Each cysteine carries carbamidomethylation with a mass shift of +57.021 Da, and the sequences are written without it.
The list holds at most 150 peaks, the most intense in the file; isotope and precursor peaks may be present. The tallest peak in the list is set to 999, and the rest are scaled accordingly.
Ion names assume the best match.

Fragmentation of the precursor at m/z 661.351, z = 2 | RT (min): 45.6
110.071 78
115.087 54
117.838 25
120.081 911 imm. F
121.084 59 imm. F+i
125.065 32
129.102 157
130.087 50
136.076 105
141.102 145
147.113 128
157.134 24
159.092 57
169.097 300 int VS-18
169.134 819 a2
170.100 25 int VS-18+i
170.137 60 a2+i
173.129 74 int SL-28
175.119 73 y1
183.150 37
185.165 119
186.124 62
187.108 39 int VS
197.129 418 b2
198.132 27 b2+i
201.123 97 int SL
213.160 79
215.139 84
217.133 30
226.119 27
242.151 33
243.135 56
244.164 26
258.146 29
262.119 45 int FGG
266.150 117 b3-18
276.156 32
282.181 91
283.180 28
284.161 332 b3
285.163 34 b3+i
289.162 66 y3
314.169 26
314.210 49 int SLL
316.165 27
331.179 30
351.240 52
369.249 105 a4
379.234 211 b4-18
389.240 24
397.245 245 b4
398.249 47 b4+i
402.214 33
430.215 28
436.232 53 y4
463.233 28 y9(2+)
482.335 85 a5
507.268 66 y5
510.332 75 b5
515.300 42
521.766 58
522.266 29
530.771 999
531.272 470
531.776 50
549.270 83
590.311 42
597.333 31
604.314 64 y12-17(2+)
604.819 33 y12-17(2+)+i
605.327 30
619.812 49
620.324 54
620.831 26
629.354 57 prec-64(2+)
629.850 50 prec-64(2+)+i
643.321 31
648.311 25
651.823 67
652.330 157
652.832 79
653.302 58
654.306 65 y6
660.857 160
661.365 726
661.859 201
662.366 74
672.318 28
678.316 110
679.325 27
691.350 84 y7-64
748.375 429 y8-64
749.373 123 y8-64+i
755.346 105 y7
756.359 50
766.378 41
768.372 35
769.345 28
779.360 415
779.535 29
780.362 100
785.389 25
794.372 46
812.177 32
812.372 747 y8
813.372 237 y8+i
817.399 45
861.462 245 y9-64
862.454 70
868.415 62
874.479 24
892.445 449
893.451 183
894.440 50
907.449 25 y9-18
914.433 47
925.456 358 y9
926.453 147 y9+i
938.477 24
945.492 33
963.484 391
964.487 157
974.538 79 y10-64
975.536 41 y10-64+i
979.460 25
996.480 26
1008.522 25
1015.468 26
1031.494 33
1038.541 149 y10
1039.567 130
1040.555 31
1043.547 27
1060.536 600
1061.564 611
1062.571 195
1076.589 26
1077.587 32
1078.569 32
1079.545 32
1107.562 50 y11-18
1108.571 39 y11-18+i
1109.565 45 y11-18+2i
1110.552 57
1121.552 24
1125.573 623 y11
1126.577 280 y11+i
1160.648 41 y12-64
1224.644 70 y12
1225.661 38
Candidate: PVSLLGTM[+15.9949]AFGGR (confidence 0.99)
Modifications: oxidation on M8; Formula: C58H96N16O17S; Theoretical neutral mass: 1320.6860 Da; Residues the ladder does not order: none

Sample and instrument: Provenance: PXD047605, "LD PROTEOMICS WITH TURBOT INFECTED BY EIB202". Organism(s): Scophthalmus maximus. Experimental condition: material: liver lipid droplets; time: 48 hours post-injection; treatment: PBS injection (control). For digestion, trypsin was used. How were the spectra acquired? On Q Exactive HF, using HCD.